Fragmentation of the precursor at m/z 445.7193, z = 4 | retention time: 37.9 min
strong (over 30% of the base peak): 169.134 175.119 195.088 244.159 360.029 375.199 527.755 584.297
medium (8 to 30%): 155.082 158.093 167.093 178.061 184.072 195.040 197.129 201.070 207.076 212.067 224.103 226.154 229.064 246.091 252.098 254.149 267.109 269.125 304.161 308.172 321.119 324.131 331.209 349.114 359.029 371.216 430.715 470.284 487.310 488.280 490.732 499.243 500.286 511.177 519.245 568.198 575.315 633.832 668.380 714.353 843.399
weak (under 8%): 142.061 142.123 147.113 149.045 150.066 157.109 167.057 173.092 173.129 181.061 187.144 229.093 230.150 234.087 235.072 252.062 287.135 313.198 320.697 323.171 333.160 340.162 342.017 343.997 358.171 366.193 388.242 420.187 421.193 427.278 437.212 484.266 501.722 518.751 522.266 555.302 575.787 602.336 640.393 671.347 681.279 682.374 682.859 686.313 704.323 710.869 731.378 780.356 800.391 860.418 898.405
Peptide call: MNNGPVLGHEEDVGRR
Chance of being right: 0.99
Other possibilities: none
Mods: none
Formula: C72H118N26O25S
Cleavages seen: 12 of 15
Assigned peaks: y1 at 175.119, y3 at 388.242, y4 at 487.310, y4++ at 244.159, y5 at 602.336, y6 at 731.378, y6++ at 366.193, y7 at 860.418, y7++ at 430.715, y8++ at 499.243, y9++ at 527.755, y10++ at 584.297, y11++ at 633.832, y13++ at 710.869, b2 at 246.091, y1-H2O at 157.109, y1-NH3 at 158.093, y3-NH3 at 371.216, y4-NH3 at 470.284, y6-NH3 at 714.353, y7-NH3 at 843.399, y8-NH3++ at 490.732, y9-H2O++ at 518.751, y9-NH3++ at 519.245, y10-NH3++ at 575.787, b2-NH3 at 229.064, int(GPV) at 254.149, int(NGP) at 269.125, int(LGH) at 308.172, int(VGR) at 313.198, int(GHE) at 324.131, int(LGHE) at 437.212, int(HEED) at 511.177

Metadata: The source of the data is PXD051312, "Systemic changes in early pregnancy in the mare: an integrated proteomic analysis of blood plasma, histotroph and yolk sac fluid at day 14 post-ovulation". In terms of species, the sample is from Equus caballus. The digestion used trypsin. Fragmentation used: HCD.